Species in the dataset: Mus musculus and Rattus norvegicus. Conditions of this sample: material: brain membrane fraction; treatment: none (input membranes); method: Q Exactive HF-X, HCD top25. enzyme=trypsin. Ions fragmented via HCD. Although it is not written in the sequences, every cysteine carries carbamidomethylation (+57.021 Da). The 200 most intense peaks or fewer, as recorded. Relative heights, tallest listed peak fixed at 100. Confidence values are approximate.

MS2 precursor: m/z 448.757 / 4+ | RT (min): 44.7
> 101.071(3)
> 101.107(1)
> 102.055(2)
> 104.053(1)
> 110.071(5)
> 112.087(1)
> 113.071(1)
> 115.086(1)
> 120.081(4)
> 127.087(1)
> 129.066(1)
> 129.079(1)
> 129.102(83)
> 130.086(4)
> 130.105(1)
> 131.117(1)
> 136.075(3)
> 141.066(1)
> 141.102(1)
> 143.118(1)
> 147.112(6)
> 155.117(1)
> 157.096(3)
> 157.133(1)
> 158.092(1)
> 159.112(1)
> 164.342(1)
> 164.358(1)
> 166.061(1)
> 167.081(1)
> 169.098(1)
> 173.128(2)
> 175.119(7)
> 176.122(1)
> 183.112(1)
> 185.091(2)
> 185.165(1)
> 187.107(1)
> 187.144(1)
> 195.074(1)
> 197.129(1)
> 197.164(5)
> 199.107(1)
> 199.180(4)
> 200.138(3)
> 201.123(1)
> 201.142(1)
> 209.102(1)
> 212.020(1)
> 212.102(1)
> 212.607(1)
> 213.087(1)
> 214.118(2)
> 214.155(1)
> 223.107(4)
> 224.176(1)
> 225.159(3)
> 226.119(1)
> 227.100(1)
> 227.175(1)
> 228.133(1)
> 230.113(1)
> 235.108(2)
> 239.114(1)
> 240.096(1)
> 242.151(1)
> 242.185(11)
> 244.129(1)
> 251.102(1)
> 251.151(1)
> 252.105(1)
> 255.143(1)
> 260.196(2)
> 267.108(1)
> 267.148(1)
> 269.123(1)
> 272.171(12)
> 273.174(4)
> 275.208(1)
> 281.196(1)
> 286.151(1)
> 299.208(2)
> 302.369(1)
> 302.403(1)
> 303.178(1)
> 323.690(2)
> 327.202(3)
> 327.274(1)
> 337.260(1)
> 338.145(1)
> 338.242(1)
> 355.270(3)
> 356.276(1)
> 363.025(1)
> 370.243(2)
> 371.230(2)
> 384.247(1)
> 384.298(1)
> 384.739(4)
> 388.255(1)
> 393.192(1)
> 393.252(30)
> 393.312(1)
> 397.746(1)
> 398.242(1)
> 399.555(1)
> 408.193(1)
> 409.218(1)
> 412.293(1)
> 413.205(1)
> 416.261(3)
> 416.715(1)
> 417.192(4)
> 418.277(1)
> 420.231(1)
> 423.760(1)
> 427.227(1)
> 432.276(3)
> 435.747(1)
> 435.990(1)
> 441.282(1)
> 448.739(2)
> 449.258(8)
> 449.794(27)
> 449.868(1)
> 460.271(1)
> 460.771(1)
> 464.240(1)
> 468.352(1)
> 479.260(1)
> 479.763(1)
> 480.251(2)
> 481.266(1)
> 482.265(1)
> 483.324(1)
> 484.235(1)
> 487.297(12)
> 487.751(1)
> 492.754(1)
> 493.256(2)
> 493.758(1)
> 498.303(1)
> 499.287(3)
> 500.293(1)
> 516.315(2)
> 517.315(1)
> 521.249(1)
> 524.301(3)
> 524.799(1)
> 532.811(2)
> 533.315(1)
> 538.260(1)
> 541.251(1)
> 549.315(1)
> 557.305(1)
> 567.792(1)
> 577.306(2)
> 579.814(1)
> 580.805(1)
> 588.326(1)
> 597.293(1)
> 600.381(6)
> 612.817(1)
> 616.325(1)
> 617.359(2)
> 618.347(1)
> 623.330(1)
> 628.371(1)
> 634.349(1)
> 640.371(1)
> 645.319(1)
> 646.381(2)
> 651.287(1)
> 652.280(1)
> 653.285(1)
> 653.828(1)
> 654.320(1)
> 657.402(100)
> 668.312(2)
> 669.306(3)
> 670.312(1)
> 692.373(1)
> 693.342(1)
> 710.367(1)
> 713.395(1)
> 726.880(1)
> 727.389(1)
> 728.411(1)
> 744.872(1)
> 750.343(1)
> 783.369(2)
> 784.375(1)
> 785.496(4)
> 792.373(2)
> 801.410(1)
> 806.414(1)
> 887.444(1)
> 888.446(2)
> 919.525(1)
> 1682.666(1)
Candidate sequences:
1) KLLINAHEQQTQQLK, 90%
Molecular formula: C78H134N24O24 | Calculated mass: 1791.0003 Da | Matched intensity: 29% | Bond coverage: 10 of 14 | Precursor neutral mass: 1790.999 Da | Order not fixed by the main ion series: K1-L2, N5-E8
Fragment assignments:
imm(Q): 101.071
a1: 101.107
imm(E): 102.055
imm(H): 110.071
y1-H2O: 129.102
y1-NH3: 130.086
y1-H2O isotope: 130.105
y1: 147.112
b2-H2O: 224.176
b2-NH3: 225.159
b2: 242.185
y2: 260.196
a3: 327.274
b3-H2O: 337.260
b3-NH3: 338.242
b3: 355.270
b3 isotope: 356.276
y3-H2O: 370.243
y3-NH3: 371.230
y3: 388.255
b8++: 460.271
b8++ isotope: 460.771
b4: 468.352
y8-H2O++: 492.754
y4-H2O: 498.303
y4-NH3: 499.287
y4-NH3 isotope: 500.293
y4: 516.315
y4 isotope: 517.315
b9++: 524.301
b9++ isotope: 524.799
b10-NH3++: 579.814
b10++: 588.326
y10-NH3++: 597.293
y5: 617.359
y11-H2O++: 653.828
y11-NH3++: 654.320
y12-H2O++: 710.367